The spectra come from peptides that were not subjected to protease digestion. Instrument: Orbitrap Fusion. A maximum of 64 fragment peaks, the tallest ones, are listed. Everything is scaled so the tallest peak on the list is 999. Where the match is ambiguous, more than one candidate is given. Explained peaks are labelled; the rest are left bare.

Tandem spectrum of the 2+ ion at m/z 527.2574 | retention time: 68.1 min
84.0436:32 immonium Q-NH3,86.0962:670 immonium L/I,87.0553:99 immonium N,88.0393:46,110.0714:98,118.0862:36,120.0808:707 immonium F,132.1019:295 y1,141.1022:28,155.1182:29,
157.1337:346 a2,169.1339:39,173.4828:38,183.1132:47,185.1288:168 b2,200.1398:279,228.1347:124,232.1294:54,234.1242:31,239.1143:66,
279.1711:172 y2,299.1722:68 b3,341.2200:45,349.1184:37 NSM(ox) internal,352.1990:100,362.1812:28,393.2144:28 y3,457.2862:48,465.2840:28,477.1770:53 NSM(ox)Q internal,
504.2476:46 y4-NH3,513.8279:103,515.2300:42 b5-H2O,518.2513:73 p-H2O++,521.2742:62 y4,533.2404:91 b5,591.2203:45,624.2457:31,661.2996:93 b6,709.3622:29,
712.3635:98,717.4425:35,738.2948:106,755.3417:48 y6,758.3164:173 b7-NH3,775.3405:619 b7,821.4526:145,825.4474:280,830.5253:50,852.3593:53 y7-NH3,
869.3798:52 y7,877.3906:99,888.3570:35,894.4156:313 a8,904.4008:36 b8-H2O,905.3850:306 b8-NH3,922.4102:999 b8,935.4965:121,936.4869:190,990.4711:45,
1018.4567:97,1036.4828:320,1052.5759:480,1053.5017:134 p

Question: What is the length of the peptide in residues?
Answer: Residues: 9.

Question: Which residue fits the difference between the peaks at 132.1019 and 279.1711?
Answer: Here the gap is 147.0692, a match for phenylalanine (F) with its residue mass of 147.0684.

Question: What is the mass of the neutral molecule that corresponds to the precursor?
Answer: It is 1052.500 Da, since (m/z − 1.00728) × 2 gives that value.

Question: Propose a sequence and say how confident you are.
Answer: ALNSM(ox)QNFL
Assignment confidence: 0.99
Likely interfering peptide: NLLTHIENV (2+), giving 118.09: y1, 228.13: b2, 232.13: y2, 341.22: b3, 712.36: y6, 821.45: b7, 825.45: y7, 935.50: b8